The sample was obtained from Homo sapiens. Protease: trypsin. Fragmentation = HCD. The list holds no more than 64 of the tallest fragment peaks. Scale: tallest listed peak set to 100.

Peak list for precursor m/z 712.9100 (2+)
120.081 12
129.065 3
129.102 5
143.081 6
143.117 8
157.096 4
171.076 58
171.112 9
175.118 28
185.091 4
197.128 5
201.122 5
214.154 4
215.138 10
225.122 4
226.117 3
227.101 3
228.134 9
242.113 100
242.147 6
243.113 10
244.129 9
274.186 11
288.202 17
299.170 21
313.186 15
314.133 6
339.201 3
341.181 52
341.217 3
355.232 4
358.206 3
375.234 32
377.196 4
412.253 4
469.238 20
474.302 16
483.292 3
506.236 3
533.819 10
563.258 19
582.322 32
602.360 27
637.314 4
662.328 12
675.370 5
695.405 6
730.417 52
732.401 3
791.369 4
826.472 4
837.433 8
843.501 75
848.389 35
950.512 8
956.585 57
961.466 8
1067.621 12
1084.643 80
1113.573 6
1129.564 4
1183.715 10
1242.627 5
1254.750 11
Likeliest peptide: (ac)-QAVQILQQVTVR 99%
PTMs: acetylation on the N-terminus; Elemental formula: C62H109N19O19; Theoretical neutral mass: 1423.8147 Da; Share of listed intensity explained: 78%; Bonds covered: 11 of 11; Protein's organism: Homo sapiens; Precursor neutral mass: 1423.805 Da
What each peak is: 175.118: y1 | 274.186: y2 | 375.234: y3 | 474.302: y4 | 602.360: y5 | 730.417: y6 | 843.501: y7 | 956.585: y8 | 1084.643: y9 | 1183.715: y10 | 1254.750: y11 | 171.076: b1 | 242.113: b2 | 341.181: b3 | 469.238: b4 | 582.322: b5 | 695.405: b6 | 358.206: y3-NH3 | 826.472: y7-NH3 | 1067.621: y9-NH3 | 533.819: y9-H2O 2+ | 143.081: a1 | 313.186: a3 | 143.117: int. AV-CO | 171.112: int. AV | 201.122: int. VT | 214.154: int. QI-CO | 228.134: int. VQ | 242.147: int. QI | 299.170: int. AVQ | 341.217: int. VQI | 355.232: int. QIL | 412.253: int. AVQI | 483.292: int. QILQ